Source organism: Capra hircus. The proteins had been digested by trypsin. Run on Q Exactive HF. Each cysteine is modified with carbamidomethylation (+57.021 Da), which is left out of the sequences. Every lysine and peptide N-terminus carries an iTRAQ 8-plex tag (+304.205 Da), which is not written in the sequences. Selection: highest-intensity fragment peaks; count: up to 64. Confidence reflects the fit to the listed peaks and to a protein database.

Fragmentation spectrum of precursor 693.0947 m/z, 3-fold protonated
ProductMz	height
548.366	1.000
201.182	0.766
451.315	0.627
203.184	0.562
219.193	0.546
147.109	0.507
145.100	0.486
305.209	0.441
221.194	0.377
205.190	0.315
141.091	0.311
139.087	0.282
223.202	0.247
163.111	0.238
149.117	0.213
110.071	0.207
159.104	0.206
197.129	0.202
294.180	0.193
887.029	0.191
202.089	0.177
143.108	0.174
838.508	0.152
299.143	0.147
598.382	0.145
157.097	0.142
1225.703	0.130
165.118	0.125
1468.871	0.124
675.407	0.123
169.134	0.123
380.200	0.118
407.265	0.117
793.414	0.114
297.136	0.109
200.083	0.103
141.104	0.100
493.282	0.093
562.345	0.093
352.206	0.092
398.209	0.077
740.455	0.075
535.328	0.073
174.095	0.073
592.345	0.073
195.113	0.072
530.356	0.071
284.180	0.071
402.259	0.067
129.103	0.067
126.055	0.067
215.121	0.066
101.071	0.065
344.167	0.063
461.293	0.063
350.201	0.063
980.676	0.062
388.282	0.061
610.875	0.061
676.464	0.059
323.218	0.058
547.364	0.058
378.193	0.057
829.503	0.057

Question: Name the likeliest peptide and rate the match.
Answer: PPVIQEEKPK
P(correct): 0.99

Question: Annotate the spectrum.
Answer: 101.071: Imm-Q, 305.209: whole tag, 402.259: b1, 451.315: y1, 530.356: y2-H2O, 548.366: y2, 598.382: b3, 610.875: y5-H2O++, 740.455: y7++, 829.503: y9-H2O++, 838.508: y9++

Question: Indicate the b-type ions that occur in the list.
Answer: b1 and b3.

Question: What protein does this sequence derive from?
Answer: Protein disulfide-isomerase (A0A8C2RAB3), residues 487 to 496; number of other genes with the same peptide: 2.

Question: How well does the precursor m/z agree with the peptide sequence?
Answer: The m/z calculates to 693.0976, so the error is -4.2 ppm.